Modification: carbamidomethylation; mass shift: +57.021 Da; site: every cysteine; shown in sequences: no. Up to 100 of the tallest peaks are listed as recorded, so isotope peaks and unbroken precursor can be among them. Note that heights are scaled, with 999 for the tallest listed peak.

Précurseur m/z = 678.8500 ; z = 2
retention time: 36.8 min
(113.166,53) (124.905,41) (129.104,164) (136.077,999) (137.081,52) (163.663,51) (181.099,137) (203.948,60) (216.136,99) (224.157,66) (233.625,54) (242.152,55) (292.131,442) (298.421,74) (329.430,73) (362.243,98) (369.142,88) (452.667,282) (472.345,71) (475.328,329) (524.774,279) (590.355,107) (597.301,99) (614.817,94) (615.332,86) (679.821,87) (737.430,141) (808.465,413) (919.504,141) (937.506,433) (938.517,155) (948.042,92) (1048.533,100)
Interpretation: GAYQEAFDISKK
Confidence: 99%
Mods: none; Formula: C61H93N15O20; Precursor mass error: +9.8 ppm; Bond coverage: 8 of 11; Protein match: 14-3-3 protein theta (YWHAQ, P27348); Location: 147-158; Taxon: Homo sapiens; Precursor neutral mass: 1355.685 Da; Order not fixed by the main ion series: G1-A2, S10-K12
Ions assigned: {"129.10": "y_1-H2O", "136.08": "imm(Y)", "137.08": "imm(Y) M+1", "216.14": "int SK", "292.13": "b_3", "362.24": "y_3", "475.33": "y_4", "524.77": "y_9-NH3 2+", "590.36": "y_5", "614.82": "y_10 2+", "737.43": "y_6", "808.47": "y_7", "919.50": "y_8-H2O", "937.51": "y_8", "938.52": "y_8 M+1", "1048.53": "y_9-NH3"}

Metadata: The sample was sourced from Homo sapiens. MS/MS fragmentation: HCD.